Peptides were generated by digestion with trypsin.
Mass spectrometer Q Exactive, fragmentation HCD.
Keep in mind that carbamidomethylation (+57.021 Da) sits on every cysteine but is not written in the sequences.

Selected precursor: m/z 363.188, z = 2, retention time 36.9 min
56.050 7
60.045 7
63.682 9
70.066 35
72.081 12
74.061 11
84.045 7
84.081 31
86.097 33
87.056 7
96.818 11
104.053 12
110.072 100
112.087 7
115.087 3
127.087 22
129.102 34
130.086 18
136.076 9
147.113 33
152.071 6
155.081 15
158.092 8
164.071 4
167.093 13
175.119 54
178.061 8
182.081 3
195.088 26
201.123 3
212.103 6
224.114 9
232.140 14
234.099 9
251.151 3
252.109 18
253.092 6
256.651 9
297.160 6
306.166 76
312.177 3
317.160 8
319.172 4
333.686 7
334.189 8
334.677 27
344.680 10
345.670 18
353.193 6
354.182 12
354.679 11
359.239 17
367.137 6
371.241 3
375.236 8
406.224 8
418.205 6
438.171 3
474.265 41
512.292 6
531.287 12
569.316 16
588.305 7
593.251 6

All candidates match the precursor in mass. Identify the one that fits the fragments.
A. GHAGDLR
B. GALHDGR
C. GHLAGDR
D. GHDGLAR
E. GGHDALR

Answer: E

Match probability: 0.99
Peak identities:
ion	m/z
y1	175.12
y3	359.24
y4	474.27
y5^2	306.17
y6^2	334.68
b3	252.11
b4	367.14
b5	438.17
y1-17	158.09
y5-18^2	297.16
b3-18	234.10
a2	87.06
a3	224.11
parent-18^2	354.18
parent-17^2	354.68
internal GH-28	167.09
internal GH	195.09
internal HD	253.09
immonium L/I	86.10
immonium H	110.07
immonium R-17	112.09